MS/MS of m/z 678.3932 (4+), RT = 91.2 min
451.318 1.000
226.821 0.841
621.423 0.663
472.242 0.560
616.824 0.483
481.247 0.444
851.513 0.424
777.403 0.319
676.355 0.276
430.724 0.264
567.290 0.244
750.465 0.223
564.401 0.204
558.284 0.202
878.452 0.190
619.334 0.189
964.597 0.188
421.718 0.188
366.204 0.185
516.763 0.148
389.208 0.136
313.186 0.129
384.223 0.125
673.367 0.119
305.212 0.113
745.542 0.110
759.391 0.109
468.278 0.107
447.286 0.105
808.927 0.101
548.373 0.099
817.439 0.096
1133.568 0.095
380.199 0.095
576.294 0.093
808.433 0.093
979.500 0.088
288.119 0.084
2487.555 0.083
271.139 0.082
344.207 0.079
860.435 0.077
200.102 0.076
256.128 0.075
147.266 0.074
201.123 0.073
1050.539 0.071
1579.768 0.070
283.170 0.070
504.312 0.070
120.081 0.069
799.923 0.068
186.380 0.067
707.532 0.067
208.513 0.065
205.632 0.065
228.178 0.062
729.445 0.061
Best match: (+304.21)-AAGDGTTTATVLAQAIITEGLK(+304.21)
Confidence: 0.99
Competing matches: none in contention
Mods: a TMTpro tag on the N-terminus and a TMTpro tag on K22; Formula: C106[13C]14H206N26[15N]4O39; Calculated mass: 2709.5410 Da; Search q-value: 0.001; Cleavage: one end was not made by the enzyme
Explained peaks:
- int AQ, 200.10
- int TV, 201.12
- int AQA, 271.14
- int TEG, 288.12
- intact tag, 305.21
- int LAQ, 313.19
- int LAQA, 384.22
- b2, 447.29
- y1, 451.32
- b3, 504.31
- y2, 564.40
- b4, 619.33
- y3, 621.42
- b5, 676.36
- y4, 750.47
- b6-18, 759.39
- b6, 777.40
- y5, 851.51
- b7-18, 860.44
- b7, 878.45
- y6, 964.60
- b8, 979.50
- b9, 1050.54
- b10-18, 1133.57

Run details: Digested with trypsin. Instrument | Orbitrap Fusion Lumos.